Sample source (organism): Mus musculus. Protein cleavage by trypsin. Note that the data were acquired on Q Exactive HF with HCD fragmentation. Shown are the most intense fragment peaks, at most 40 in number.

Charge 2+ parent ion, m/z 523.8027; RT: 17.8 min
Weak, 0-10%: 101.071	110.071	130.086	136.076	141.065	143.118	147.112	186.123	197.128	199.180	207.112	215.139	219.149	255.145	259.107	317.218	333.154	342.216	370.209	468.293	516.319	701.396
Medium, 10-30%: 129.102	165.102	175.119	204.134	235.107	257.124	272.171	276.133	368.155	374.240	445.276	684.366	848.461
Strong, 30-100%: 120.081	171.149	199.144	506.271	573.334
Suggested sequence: VVFQGAAGIGK
Confidence: secure
Calculated monoisotopic mass: 1045.5920 Da | Explained intensity: 68% | From protein: NACHT, LRR and PYD domains-containing protein 3 (Nlrp3, Q8R4B8) | Protein positions: 218-228 | Taxon: Mus musculus
Labelled peaks: 101.07 = imm Q | 120.08 = imm F | 129.10 = y1-H2O | 130.09 = y1-NH3 | 147.11 = y1 | 171.15 = a2 | 186.12 = y2-H2O | 199.14 = b2 | 204.13 = y2 | 257.12 = internal QGA | 276.13 = internal FQ | 317.22 = y3 | 333.15 = internal FQG | 374.24 = y4 | 445.28 = y5 | 573.33 = y7 | 684.37 = y8-NH3 | 701.40 = y8 | 848.46 = y9